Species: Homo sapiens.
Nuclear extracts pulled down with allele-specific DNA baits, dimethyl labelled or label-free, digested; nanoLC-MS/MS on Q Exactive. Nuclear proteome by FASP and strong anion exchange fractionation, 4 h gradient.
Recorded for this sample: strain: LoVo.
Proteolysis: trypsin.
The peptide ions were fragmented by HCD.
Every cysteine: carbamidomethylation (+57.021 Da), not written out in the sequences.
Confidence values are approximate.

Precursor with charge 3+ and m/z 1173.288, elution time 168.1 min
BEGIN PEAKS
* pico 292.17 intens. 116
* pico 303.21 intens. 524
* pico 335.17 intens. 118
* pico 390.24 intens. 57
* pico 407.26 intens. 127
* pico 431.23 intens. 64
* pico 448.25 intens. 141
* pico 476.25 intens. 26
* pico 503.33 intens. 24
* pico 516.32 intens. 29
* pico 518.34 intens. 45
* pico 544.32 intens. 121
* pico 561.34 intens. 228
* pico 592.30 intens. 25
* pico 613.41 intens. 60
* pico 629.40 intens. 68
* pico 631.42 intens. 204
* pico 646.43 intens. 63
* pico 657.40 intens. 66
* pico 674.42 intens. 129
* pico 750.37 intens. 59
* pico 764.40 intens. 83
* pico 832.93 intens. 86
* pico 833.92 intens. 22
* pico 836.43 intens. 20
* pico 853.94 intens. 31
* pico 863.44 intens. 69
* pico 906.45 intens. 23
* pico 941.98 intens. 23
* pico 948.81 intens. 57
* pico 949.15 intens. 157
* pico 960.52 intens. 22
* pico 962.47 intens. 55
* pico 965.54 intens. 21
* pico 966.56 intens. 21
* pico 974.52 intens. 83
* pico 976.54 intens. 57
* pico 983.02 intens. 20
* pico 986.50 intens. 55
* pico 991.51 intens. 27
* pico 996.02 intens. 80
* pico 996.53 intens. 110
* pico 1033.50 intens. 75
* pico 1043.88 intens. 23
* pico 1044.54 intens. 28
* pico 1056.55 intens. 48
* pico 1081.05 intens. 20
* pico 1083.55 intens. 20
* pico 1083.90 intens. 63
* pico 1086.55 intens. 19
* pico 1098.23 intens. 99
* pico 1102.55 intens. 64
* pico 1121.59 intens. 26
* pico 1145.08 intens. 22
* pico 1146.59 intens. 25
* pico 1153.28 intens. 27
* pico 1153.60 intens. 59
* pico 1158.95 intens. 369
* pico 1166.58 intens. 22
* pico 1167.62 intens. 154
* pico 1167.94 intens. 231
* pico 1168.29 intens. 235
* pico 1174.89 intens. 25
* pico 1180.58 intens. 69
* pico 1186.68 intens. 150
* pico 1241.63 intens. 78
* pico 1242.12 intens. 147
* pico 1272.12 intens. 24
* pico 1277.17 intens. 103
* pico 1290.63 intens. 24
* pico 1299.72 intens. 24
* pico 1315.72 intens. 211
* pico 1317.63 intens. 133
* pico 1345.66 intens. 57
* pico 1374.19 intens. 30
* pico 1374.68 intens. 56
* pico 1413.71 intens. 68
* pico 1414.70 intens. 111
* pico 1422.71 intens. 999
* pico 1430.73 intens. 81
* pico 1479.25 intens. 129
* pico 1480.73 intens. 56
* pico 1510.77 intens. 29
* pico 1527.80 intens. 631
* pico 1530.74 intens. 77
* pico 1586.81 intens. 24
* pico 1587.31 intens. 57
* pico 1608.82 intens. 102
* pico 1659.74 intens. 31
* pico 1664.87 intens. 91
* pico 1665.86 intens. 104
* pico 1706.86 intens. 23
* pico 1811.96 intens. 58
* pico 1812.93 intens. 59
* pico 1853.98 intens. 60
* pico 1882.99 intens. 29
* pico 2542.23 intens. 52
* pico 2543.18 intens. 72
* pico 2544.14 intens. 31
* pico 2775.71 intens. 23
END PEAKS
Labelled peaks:
ion	m/z
y2	303.21
y5	592.30
y7	750.37
y8	863.44
y9	976.54
y11	1186.68
y12	1315.72
y13	1430.73
y14	1527.80
y14++	764.40
y15	1664.87
y15++	832.93
y16	1811.96
y16++	906.45
y17	1882.99
y17++	941.98
y18++	991.51
y23++	1241.63
y24++	1277.17
y25++	1345.66
y26++	1374.19
y27++	1422.71
y28++	1479.25
y30+++	1083.55
b4	561.34
b5	674.42
b8	965.54
b17	1853.98
b18++	996.02
b19++	1044.54
b21++	1166.58
y13-NH3	1413.71
y14-NH3	1510.77
y18-NH3++	983.02
b4-NH3	544.32
b5-NH3	657.40
a5	646.43
prec-NH3+++	1167.62
YK internal	292.17
LYKL internal	518.34
y23++ isotope	1242.12
y26++ isotope	1374.68
Top hit: [Carbamyl]-ILYKLPGHAGSINEVAFHPDEPIIISASSDKR
ID confidence: strong, 95%
Elemental formula: C158H249N43O48
Calculated monoisotopic mass: 3516.8365 Da
Backbone bonds with an ion: 20 of 31
Protein: U5 small nuclear ribonucleoprotein 40 kDa protein (SNRNP40, Q96DI7)
Protein's organism: Homo sapiens
Neutral mass: 3516.842 Da
Order not fixed by the main ion series: I1-L2, Y3-K4, G10-E14, P22-I23, S26-A27, S28-D30, K31-R32